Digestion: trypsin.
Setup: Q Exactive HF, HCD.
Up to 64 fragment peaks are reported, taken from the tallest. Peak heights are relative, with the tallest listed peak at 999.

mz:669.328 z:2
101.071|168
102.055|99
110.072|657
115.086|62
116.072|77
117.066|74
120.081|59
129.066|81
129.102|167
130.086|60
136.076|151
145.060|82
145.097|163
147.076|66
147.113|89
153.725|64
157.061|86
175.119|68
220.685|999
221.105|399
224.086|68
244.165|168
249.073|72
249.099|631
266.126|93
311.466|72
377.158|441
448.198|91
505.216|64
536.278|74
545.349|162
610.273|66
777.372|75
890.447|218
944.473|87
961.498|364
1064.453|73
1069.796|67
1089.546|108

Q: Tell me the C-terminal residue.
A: K (lysine).

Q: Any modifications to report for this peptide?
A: Yes - cyclisation to pyroglutamate on the N-terminus.

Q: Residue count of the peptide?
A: Its length is 11 residues.

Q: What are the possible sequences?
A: [Gln->pyro-Glu]-QHQASEEIREK (99%)

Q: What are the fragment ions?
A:
  110.072 imm(H)
  249.099 b2
  377.158 b3
  221.105 a2
  961.498 y8
  890.447 y7
  101.071 imm(Q)
  129.102 y1-H2O
  545.349 y4
  1089.546 y9
  102.055 imm(E)
  266.126 int(HQ)
  448.198 b4
  147.113 y1
  944.473 y8-NH3
  536.278 y9-H2O 2+
  130.086 y1-NH3

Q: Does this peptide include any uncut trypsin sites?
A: After R9; 1 in total.

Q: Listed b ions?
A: b2, b3 and b4.

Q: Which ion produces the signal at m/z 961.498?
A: The m/z 961.498 peak is y8, meaning the last 8 residues (ASEEIREK), charge 1+.

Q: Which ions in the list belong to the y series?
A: y1, y4, y7, y8 and y9.